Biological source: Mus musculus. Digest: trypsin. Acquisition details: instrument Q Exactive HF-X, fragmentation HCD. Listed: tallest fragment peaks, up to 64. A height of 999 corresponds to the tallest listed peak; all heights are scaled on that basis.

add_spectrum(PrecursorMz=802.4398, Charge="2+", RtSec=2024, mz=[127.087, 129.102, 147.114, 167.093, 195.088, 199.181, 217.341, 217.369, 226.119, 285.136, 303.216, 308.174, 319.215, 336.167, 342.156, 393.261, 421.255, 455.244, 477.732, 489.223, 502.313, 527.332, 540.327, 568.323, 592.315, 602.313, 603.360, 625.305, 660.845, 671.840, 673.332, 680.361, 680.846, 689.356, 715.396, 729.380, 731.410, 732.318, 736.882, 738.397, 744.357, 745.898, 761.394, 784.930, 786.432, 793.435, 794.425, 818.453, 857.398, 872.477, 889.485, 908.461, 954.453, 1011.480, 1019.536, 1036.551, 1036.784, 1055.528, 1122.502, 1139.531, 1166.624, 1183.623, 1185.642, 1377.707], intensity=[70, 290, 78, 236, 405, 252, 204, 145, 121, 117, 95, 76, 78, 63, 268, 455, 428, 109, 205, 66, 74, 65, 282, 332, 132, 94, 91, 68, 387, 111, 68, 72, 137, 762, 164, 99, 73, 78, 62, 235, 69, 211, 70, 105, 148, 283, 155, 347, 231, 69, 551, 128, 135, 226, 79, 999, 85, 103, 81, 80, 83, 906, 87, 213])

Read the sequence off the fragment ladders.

Converting the precursor at m/z 802.4398 (2+) to neutral mass gives 1602.865 Da.

y series from the C-terminal end, starting value H2O + H+ (19.018):
y1 147.114: +128.096 = K
y2 303.216: +156.102 = R
y4 502.313: +199.097 = a gap that fits A + Q (order open)
y5 603.360: +101.047 = T
y6 731.410: +128.050 = Q
y7 818.453: +87.043 = S
y8 889.485: +71.032 = A
y9 1036.551: +147.066 = F
y10 1183.623: +147.072 = F
y12 1377.707: +194.084 = a gap that fits G + H (order open)
Delta (MH+ - last y): 226.17 = tentatively L/I + L/I

Here is the b series, read from the N-terminus and starting from a proton (1.007):
b 421.255: +420.248 = residues left unassigned
b 568.323: +147.068 = F
b 715.396: +147.073 = F
b 786.432: +71.036 = A

Together the steps give {226.17}{194.084}FFASQT{199.097}RK, with each open stretch written as its mass.

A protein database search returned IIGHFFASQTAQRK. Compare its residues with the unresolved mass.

226.17 = II (calculated 226.168)
194.084 = GH (calculated 194.080)
199.097 = AQ (calculated 199.096)
Calculated mass 1602.863 Da; observed 1602.865 Da.

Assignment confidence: high, 99%
What each peak is:
147.114 → y1
303.216 → y2
502.313 → y4
603.360 → y5
731.410 → y6
818.453 → y7
889.485 → y8
1036.551 → y9
1183.623 → y10
592.315 → y10^2+
660.845 → y11^2+
1377.707 → y12
689.356 → y12^2+
745.898 → y13^2+
421.255 → b4
568.323 → b5
715.396 → b6
786.432 → b7
729.380 → b13^2+
129.102 → y1-H2O
1019.536 → y9-NH3
680.361 → y12-H2O^2+
680.846 → y12-NH3^2+
736.882 → y13-H2O^2+
199.181 → a2
393.261 → a4
540.327 → a5
793.435 → p-H2O^2+
167.093 → GH-CO internal
195.088 → GH internal
285.136 → HF internal
308.174 → IGH internal
342.156 → GHF internal
455.244 → IGHF internal
489.223 → GHFF internal